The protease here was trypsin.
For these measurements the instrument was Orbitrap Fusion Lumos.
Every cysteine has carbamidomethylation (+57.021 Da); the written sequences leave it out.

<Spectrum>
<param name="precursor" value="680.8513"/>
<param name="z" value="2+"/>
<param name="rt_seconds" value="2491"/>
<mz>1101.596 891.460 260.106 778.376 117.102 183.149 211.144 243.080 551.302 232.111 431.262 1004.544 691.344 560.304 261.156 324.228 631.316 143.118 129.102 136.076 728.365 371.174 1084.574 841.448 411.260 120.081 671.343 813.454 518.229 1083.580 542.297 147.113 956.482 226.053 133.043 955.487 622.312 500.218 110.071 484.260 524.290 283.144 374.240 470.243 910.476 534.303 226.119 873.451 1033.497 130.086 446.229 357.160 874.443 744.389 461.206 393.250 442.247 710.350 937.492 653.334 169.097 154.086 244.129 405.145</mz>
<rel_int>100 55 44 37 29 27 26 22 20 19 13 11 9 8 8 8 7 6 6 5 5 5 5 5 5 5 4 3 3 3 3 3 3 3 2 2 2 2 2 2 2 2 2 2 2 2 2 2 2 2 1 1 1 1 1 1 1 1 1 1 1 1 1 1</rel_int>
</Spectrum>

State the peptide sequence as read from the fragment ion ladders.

A neutral mass of 1359.688 Da follows from the precursor at m/z 680.8513 with charge 2+.

y ladder from the C-terminus, baseline water + proton = 19.018:
y1 147.113: +128.095 = K
y2 261.156: +114.043 = N
y3 374.240: +113.084 = L/I
y4 431.262: +57.022 = G
y5 560.304: +129.042 = E
y6 691.344: +131.040 = M
y7 778.376: +87.032 = S
y8 891.460: +113.084 = L/I
y9 1004.544: +113.084 = L/I
y10 1101.596: +97.052 = P
From the last y ion to the intact peptide (MH+): 259.10 = maybe C(+57.02) + V, or M + Q; order not shown

b series, N-terminal end first, starting from the mass of a proton (1.007):
b2 260.106: +259.099 = maybe C(+57.02) + V, or M + Q; order not shown
b3 357.160: +97.054 = P
b4 470.243: +113.083 = L/I

Sequence with mass gaps: <259.099>PLLSMEGLNK. I and L are not distinguished.

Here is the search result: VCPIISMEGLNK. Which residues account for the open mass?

259.099 = VC[+57.0215] (calculated 259.099)
Whole peptide: calculated 1359.689 Da, measured 1359.688.

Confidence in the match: 99%
Fragment matches: 147.113 = y1 | 261.156 = y2 | 374.240 = y3 | 431.262 = y4 | 560.304 = y5 | 691.344 = y6 | 778.376 = y7 | 891.460 = y8 | 446.229 = y8^2+ | 1004.544 = y9 | 1101.596 = y10 | 551.302 = y10^2+ | 631.316 = y11^2+ | 260.106 = b2 | 357.160 = b3 | 470.243 = b4 | 129.102 = y1-H2O | 130.086 = y1-NH3 | 244.129 = y2-NH3 | 542.297 = y5-H2O | 873.451 = y8-H2O | 1083.580 = y10-H2O | 1084.574 = y10-NH3 | 622.312 = y11-H2O^2+ | 232.111 = a2 | 442.247 = a4 | 183.149 = internal-PI-CO | 211.144 = internal-PI | 324.228 = internal-PII | 371.174 = internal-CPI | 405.145 = internal-SMEG | 411.260 = internal-PIIS | 461.206 = internal-ISME | 484.260 = internal-CPII | 671.343 = internal-PIISME | 133.043 = imm. C(cam)